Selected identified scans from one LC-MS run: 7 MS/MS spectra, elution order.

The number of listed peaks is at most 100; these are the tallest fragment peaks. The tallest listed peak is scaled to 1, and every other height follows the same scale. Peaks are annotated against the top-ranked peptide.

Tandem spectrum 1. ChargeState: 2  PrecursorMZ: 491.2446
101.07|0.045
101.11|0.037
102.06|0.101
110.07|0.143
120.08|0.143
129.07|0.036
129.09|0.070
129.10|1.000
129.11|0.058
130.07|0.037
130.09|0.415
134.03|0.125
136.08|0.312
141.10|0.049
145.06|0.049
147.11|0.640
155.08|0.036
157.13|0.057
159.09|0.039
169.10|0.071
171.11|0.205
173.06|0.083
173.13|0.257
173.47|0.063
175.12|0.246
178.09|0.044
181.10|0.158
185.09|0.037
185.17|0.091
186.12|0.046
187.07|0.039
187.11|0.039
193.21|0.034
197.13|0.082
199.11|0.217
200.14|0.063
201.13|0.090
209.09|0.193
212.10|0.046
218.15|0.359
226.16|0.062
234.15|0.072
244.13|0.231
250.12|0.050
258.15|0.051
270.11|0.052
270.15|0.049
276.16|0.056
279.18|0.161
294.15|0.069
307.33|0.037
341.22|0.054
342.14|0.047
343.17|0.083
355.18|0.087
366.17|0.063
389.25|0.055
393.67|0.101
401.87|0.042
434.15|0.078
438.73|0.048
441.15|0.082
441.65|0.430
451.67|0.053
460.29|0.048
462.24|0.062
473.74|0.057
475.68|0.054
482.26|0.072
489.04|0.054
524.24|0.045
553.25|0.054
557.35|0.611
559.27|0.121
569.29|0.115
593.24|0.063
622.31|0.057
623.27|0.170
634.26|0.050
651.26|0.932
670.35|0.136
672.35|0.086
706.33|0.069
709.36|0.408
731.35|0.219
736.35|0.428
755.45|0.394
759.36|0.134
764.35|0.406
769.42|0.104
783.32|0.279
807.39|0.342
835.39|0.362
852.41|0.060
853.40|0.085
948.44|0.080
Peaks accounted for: y1-H2O at 129.10 | b5 at 651.26 | y1 at 147.11 | a6 at 736.35 | y1-NH3 at 130.09 | b6 at 764.35 | b7 at 835.39 | y2 at 218.15 | y7-H2O at 807.39 | a5 at 623.27 | Imm-F at 120.08 | Imm-E at 102.06 | y2-NH3 at 201.13 | b3 at 343.17 | y2-H2O at 200.14 | a1 at 129.11 | Imm-K at 101.11
Leading candidate: RGEFC(+58.01)IAK, 85%
PTMs: carboxymethylation on C5 | Molecular formula: C42H68N12O13S | Protein: Staphylococcal nuclease domain-containing protein 1 (Snd1, Q78PY7)

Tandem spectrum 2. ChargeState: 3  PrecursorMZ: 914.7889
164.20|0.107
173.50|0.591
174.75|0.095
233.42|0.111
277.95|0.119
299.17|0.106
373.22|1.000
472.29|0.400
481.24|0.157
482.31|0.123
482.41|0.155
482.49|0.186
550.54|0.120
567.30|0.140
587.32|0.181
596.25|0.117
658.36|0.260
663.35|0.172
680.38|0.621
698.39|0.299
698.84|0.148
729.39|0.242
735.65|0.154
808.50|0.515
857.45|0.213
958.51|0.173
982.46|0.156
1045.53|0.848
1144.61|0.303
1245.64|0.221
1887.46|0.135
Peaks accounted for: y3 at 373.22 | y10 at 1045.53 | b7-H2O at 680.38 | y4 at 472.29 | y11 at 1144.61 | b7 at 698.39 | y6 at 658.36 | y7 at 729.39 | y8 at 857.45 | y5 at 587.32 | y9 at 958.51 | b5-NH3 at 481.24 | b3 at 299.17
Leading candidate: QVAQASIPAEESNATTVSTQAADVPTR, 90%
PTMs: none | Molecular formula: C113H188N34O45 | Protein: A-kinase anchor protein 13 (Akap13, E9Q394)

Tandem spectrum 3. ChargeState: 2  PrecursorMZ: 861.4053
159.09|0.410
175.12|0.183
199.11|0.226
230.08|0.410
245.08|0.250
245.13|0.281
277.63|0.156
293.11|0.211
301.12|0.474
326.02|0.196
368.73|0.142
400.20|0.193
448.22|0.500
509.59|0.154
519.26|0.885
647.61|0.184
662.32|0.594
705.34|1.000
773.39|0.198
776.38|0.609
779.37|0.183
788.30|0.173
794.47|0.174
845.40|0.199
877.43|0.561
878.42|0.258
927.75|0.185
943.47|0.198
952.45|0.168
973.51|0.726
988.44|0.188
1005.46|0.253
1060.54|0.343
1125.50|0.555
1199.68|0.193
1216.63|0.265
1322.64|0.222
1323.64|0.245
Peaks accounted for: y9 at 973.51 | y6 at 662.32 | b3 at 301.12 | b2 at 230.08 | y10 at 1060.54 | y12 isotope at 1323.64 | y12 at 1322.64
Leading candidate: NDAVDFSPTLPVTC(+58.01)GK, 90%
PTMs: carboxymethylation on C14 | Molecular formula: C74H116N18O27S

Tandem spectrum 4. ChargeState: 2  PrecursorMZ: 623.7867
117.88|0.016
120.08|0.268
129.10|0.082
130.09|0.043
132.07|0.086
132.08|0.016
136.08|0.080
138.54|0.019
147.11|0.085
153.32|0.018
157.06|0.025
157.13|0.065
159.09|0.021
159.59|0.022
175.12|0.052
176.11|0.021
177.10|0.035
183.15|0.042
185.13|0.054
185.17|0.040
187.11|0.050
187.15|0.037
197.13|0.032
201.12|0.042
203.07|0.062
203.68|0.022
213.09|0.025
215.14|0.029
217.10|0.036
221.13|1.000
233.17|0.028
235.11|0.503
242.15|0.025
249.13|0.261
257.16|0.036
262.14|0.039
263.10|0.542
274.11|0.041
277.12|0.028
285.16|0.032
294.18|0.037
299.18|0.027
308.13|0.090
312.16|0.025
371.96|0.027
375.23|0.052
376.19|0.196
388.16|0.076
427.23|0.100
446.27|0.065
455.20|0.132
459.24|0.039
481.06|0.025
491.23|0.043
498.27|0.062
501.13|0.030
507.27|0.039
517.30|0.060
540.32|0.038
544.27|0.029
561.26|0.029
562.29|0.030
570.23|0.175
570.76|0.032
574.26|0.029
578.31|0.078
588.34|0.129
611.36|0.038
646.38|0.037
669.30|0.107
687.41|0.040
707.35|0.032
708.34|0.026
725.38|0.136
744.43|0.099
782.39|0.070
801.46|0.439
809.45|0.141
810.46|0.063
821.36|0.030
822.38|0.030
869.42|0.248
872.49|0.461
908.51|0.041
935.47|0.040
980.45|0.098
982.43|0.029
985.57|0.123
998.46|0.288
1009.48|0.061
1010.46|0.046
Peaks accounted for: a2 at 221.13 | y8 at 998.46 | Imm-F at 120.08 | b2 at 249.13 | y7 at 869.42 | y4 at 570.23 | y3 at 455.20 | y5 at 669.30 | y8-H2O at 980.45 | y2 at 308.13 | y1 at 147.11 | y1-H2O at 129.10 | y6 at 782.39 | y1-NH3 at 130.09
Leading candidate: TFESLVDFC(+58.01)K, 99%
PTMs: carboxymethylation on C9 | Molecular formula: C56H83N11O19S | Protein: Hydroxyacyl-coenzyme A dehydrogenase, mitochondrial (Hadh, Q61425)

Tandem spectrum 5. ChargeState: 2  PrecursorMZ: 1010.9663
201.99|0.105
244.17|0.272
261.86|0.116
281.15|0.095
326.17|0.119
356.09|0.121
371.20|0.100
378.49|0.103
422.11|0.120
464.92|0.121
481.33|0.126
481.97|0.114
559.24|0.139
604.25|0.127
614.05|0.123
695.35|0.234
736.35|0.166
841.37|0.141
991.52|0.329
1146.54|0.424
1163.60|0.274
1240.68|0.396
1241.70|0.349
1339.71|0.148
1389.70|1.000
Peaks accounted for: y13 at 1389.70 | y11 at 1163.60 | y2 at 244.17 | y13²⁺ at 695.35 | y6 at 736.35 | b3 at 422.11
Leading candidate: VC(+58.01)C(+58.01)PLPEGSALVTFEDPK, 90%
PTMs: carboxymethylation on C2 and carboxymethylation on C3 | Molecular formula: C88H137N19O31S2 | Protein: Interferon-induced 35 kDa protein homolog (Ifi35, Q9D8C4)

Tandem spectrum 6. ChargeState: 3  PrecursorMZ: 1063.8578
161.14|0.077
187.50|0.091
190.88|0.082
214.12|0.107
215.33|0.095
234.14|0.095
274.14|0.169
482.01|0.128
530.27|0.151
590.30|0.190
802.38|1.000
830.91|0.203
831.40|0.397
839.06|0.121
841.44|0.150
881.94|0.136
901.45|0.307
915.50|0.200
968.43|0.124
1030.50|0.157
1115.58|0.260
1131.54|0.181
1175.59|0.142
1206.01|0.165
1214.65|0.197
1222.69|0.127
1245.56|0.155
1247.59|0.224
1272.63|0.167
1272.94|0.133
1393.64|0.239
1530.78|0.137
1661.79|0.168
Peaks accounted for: y7 at 802.38 | y15²⁺ isotope at 831.40 | y8 at 901.45 | b10 at 1115.58 | y12 at 1393.64 | y15²⁺ at 830.91 | b11 at 1214.65 | y5 at 590.30 | y10 at 1131.54 | y9 at 1030.50 | int. PGIFD at 530.27
Leading candidate: VSTWDGKELVVVDTPGIFDTEVPDADTQR, 90%
PTMs: none | Molecular formula: C140H217N35O50 | Protein: GTPase IMAP family member 4 (Gimap4, Q99JY3)

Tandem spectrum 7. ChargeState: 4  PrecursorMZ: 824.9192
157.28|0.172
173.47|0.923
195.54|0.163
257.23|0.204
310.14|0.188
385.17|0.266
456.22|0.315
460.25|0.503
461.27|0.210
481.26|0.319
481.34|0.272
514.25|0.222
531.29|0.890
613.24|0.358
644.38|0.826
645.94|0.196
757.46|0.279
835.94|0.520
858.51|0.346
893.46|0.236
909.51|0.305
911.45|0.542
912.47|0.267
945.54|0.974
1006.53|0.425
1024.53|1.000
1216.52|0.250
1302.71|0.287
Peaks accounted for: b11 at 1024.53 | y9 at 945.54 | y5 at 531.29 | y6 at 644.38 | b10 at 911.45 | y16²⁺ at 835.94 | y4 at 460.25 | b11-H2O at 1006.53 | y8 at 858.51 | y12 at 1302.71 | y7 at 757.46 | int. SPAE at 385.17 | b10-H2O at 893.46
Leading candidate: SPLSAASPAELPTEGAFPDGVEDISTLLADVAR, 90%
PTMs: none | Molecular formula: C144H230N36O52 | Protein: Rho GTPase-activating protein 45 (Arhgap45, Q3TBD2)

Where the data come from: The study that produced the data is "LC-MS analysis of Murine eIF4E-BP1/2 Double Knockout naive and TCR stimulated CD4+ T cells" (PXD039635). The sample originates from Mus musculus. Conditions of this sample: material: CD4+ T cells. Digestion was done with trypsin. Instrument | Orbitrap Fusion.